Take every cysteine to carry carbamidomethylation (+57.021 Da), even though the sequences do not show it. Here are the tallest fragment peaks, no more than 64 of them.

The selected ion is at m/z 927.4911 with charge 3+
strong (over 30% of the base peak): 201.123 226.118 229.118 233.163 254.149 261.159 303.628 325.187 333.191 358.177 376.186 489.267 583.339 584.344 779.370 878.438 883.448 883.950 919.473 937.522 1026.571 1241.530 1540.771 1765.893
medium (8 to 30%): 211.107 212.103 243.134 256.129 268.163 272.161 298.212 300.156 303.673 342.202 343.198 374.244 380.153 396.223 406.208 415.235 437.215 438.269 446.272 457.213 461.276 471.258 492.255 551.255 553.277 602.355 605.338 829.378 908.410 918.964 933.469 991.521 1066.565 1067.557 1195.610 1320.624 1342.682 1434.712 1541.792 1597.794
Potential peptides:
- EVFLLAASIAPAGPTFEEPGTVHIWK [0.99]
Formula: C132H198N30O36; Calculated monoisotopic mass: 2779.4585 Da; Error: -2.5 ppm; Backbone bonds with an ion: 15 of 25; Protein: ADP-ribosylation factor-like protein 10 (ARL10, Q8N8L6); Location: 212-237; Neutral mass: 2779.451 Da; Stretches of unproven order: E1-V2, A6-I9, P11-A12, P14-T15, P19-V22, W25-K26
Annotation: 201.123 = a2 | 211.107 = b2-H2O | 226.118 = internal-PAG | 229.118 = b2 | 233.163 = internal-FL-CO | 254.149 = internal-ASI-H2O | 256.129 = internal-GPT | 261.159 = internal-FL | 272.161 = internal-ASI | 298.212 = internal-LLA | 333.191 = y2 | 343.198 = internal-LAAS | 358.177 = b3-H2O | 374.244 = internal-FLL | 376.186 = b3 | 446.272 = y3 | 461.276 = a4 | 471.258 = b4-H2O | 489.267 = b4 | 492.255 = internal-PGTVH | 583.339 = y4 | 584.344 = b5-H2O | 602.355 = b5 | 605.338 = internal-PGTVHI | 883.448 = y16 2+ | 883.950 = y16 2+ isotope | 918.964 = y17 2+ | 919.473 = y17 2+ isotope | 937.522 = y8 | 1066.565 = y9 | 1195.610 = y10 | 1342.682 = y11 | 1540.771 = y13 | 1597.794 = y14 | 1765.893 = y16

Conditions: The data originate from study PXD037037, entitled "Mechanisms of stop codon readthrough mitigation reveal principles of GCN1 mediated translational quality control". The study covers Caenorhabditis elegans and Homo sapiens. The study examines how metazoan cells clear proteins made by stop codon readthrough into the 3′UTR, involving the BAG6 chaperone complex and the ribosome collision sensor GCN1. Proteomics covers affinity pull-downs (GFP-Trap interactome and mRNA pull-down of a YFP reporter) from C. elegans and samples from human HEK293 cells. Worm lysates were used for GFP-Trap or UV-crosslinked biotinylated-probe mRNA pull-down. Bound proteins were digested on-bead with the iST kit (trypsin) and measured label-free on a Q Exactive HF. Protein cleavage by trypsin. Mass spectrometer: Q Exactive HF. Fragmentation method: HCD.